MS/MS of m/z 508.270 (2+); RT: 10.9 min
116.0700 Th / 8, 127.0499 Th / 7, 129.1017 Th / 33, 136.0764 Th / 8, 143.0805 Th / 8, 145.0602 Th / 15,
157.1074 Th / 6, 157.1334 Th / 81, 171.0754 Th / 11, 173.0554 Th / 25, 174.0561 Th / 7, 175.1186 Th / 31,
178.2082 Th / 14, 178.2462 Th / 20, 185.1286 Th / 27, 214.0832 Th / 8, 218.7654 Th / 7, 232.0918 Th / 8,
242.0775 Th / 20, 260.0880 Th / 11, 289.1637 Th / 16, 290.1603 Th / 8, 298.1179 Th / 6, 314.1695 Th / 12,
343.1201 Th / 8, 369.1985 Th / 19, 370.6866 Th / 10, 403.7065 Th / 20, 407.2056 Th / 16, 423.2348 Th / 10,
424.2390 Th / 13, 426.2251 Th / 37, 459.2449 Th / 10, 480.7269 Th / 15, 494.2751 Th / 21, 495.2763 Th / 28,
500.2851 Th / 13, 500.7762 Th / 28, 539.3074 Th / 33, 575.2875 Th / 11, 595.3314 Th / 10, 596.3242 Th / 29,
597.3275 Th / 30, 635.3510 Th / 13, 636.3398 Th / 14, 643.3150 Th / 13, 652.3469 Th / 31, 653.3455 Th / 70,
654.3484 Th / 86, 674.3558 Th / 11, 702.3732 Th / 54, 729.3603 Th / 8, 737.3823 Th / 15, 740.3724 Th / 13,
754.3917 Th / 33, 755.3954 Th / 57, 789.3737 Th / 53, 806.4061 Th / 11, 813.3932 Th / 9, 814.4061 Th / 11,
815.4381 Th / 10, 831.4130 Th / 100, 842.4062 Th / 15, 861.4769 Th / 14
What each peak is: 136.0764 immonium Y, 157.1074 y1-H2O, 157.1334 a2, 175.1186 y1, 185.1286 b2, 289.1637 y2, 314.1695 b3, 407.2056 y6-H2O^2, 426.2251 y3, 539.3074 y4, 702.3732 y5, 813.3932 y6-H2O, 831.4130 y6
Peptide: AIEYIHNR (prob. 99%)
Mods: none
Elemental formula: C45H70N14O13
Intensity explained: 31%
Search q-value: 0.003
Measured neutral mass: 1014.525 Da
Likely co-fragmented peptide: DGSTGTATFR, charge 2, m/z 506.74; its peaks: 173.0554 b2, 260.0880 b3, 423.2348 y3, 494.2751 y4, 652.3469 y6

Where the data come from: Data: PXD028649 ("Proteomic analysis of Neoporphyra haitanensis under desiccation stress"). Source species: Pyropia haitanensis. Experimental condition: material: thalli; treatment: desiccation to 5% relative water content. Protease used: trypsin. Note that the data were acquired on Orbitrap Fusion Lumos with HCD fragmentation.